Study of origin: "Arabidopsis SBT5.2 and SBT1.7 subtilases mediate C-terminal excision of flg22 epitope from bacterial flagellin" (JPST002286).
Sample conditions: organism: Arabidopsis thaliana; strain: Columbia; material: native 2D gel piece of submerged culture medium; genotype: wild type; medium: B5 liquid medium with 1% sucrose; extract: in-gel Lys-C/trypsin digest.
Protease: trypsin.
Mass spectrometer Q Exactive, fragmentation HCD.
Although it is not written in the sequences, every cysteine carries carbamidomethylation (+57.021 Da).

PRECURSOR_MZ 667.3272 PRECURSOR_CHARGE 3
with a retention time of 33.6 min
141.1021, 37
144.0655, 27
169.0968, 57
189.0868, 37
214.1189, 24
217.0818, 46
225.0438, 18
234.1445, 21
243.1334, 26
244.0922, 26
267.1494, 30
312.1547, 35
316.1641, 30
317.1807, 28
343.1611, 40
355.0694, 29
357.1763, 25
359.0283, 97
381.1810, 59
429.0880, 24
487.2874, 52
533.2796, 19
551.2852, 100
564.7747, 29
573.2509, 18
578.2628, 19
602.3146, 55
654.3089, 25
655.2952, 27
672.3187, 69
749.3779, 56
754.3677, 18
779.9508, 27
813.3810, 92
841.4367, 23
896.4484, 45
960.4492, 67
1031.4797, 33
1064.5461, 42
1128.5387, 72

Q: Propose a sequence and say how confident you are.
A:
1. DTIENVVTPAFFDGIM(ox)SK - 99%

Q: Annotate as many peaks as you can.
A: 141.1021 int. PA-CO | 169.0968 int. PA | 189.0868 a_2 | 214.1189 int. NV | 217.0818 b_2 | 234.1445 y_2 | 243.1334 int. IE | 244.0922 int. EN | 312.1547 b_3-H2O | 316.1641 int. PAF | 317.1807 y_3-CH4SO | 343.1611 int. ENV | 357.1763 int. IEN | 381.1810 y_3 | 487.2874 y_5-CH4SO | 533.2796 y_5-H2O | 551.2852 y_5 | 564.7747 y_10++ | 573.2509 b_5 | 578.2628 int. PAFFD | 602.3146 y_6-CH4SO | 654.3089 b_6-H2O | 655.2952 b_6-NH3 | 672.3187 b_6 | 749.3779 y_7-CH4SO | 754.3677 b_7-NH3 | 813.3810 y_7 | 896.4484 y_8-CH4SO | 960.4492 y_8 | 1031.4797 y_9 | 1064.5461 y_10-CH4SO | 1128.5387 y_10